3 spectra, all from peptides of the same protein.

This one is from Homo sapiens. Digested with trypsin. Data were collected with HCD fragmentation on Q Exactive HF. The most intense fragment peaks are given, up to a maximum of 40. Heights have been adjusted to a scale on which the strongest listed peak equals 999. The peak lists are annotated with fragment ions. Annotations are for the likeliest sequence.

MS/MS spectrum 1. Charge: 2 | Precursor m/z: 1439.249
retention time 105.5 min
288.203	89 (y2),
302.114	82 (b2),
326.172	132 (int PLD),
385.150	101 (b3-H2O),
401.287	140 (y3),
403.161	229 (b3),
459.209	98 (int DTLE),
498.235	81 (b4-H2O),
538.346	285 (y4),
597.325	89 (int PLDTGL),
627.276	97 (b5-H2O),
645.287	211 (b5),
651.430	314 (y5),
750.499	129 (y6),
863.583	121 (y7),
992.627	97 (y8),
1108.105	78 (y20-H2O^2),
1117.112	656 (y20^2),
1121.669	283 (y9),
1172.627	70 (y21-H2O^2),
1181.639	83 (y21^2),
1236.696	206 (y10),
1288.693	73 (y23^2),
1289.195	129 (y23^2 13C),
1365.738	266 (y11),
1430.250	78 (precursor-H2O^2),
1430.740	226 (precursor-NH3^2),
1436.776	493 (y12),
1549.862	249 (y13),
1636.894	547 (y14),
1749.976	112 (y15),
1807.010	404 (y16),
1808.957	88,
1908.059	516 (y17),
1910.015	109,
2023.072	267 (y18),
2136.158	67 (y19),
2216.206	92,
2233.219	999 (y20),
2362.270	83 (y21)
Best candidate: WDTLEPLDTGLSLAEDEELVLHLLR
Conf.: 99%

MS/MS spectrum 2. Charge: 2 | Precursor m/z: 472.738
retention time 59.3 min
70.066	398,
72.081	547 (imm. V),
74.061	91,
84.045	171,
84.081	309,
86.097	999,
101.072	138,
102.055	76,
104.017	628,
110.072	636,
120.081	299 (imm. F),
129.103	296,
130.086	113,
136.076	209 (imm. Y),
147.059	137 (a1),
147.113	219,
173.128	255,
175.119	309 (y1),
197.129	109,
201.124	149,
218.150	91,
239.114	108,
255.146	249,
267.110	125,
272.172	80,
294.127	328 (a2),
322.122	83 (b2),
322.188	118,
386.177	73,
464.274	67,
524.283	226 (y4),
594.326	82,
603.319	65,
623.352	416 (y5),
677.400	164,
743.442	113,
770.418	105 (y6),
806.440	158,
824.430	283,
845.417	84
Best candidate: C[+71.0371]FVSYVR
Conf.: 99%

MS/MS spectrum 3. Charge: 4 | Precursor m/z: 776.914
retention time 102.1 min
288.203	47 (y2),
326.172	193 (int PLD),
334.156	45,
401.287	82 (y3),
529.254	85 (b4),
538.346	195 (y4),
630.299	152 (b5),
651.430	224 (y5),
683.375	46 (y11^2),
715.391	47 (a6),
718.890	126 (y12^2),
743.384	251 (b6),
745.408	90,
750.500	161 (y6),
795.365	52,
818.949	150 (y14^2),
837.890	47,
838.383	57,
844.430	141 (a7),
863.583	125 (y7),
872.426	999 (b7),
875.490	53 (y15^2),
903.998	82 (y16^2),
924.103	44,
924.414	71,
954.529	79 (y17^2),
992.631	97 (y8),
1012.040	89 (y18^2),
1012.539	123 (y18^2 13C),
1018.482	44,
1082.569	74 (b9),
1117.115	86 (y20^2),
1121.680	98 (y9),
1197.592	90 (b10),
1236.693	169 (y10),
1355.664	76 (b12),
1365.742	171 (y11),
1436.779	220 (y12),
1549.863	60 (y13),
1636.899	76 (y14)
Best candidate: ARWDTLEPLDTGLSLAEDEELVLHLLR
Conf.: 99%

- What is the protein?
  Probable ATP-dependent RNA helicase DDX10 (DDX10, Q13206).

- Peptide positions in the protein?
  CFVSYVR (471-477), ARWDTLEPLDTGLSLAEDEELVLHLLR (846-872), WDTLEPLDTGLSLAEDEELVLHLLR (848-872).

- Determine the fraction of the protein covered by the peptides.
  4% (34 of 875 residues).